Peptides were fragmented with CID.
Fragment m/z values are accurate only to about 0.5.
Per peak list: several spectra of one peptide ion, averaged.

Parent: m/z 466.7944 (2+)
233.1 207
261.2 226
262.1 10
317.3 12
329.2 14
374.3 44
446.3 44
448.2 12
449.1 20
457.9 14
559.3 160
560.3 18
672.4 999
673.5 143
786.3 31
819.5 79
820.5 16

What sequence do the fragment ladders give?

The neutral mass calculated from the precursor m/z 466.7944 and charge 2+ is 931.574 Da.

Starting from water plus a proton (19.018), the y series reads from the C-terminus:
y? 317.3: +298.3 = an unresolved gap
y? 446.3: +129.0 = E
y? 559.3: +113.0 = L/I
y? 672.4: +113.1 = L/I
y? 819.5: +147.1 = F
The last y ion falls 113.1 short of MH+, which corresponds to L/I

b series read N-terminus first; origin at a proton (1.007):
b2 261.2: +260.2 = a gap consistent with E + M, or F + L/I, or L/I + M(+15.99), or P + Y
b3 374.3: +113.1 = L/I
b? 786.3: +412.0 = an unresolved gap
Gap from the last b ion to MH+ - H2O: 128.3 = K/Q

Between the cleavages of b 786.3 and y 317.3, by the precursor mass: 170.0 = a gap consistent with A + V, or G + L/I

Reading, N- to C-terminus: LFLLE<170.0>(K/Q) (unresolved stretches are given as masses). Leu and Ile weigh the same, so both are written L.

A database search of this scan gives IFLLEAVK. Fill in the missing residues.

Gap 170.0 -> AV (170.106)
Total: 931.574 Da calculated, 931.574 Da from the precursor.

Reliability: very strong, 99%
Peak annotations: {"317.3": "y(3)+", "446.3": "y(4)+", "559.3": "y(5)+", "672.4": "y(6)+", "819.5": "y(7)+", "261.2": "b(2)+", "374.3": "b(3)+", "786.3": "b(7)+", "233.1": "a(2)+", "560.3": "y(5)+ 13C", "673.5": "y(6)+ 13C", "820.5": "y(7)+ 13C"}